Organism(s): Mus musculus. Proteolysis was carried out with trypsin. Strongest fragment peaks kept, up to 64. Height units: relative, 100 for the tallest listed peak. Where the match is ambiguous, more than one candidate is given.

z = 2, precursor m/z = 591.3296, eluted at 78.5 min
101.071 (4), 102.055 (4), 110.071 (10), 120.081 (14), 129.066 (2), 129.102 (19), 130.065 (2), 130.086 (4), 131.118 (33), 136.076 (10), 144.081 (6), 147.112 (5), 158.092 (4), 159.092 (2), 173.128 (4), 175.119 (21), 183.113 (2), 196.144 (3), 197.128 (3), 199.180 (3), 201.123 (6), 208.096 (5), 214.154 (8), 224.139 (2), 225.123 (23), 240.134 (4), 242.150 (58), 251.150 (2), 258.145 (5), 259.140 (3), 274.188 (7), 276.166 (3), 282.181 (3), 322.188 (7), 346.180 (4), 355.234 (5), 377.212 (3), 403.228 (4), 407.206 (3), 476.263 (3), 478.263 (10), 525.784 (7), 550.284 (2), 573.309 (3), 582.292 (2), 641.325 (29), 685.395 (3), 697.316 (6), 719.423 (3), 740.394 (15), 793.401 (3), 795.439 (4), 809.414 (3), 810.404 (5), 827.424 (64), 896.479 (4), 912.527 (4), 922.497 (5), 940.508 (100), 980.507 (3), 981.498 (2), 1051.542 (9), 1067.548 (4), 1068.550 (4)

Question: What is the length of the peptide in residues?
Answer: The peptide has 10 residues.

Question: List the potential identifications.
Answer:
* LQLSVYTTTR: very high

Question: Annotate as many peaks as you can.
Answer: {"y8": 940.508, "y7": 827.424, "b2": 242.150, "y5": 641.325, "b2-17": 225.123, "y1": 175.119, "y6": 740.394, "Y immonium": 136.076, "y4": 478.263, "y9-17": 1051.542, "a2": 214.154, "y9-18^2+": 525.784, "internal LS": 201.123, "y7-17": 810.404, "y8-18": 922.497, "b3": 355.234, "Q immonium": 101.071, "y1-17": 158.092, "internal LS-28": 173.128, "y2": 276.166, "y3": 377.212, "y2-17": 259.140, "y7-18": 809.414, "internal LS-18": 183.113, "b2-18": 224.139}

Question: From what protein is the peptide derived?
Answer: Lipid scramblase CLPTM1L (Clptm1l, Q8BXA5), residues 53 to 62.

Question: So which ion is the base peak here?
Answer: m/z 940.508 represents y8, namely the last 8 residues (LSVYTTTR), charge 1+.

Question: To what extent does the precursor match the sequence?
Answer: The m/z should be 591.3299 in theory, so the error is -0.5 ppm.

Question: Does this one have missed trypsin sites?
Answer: No site was missed.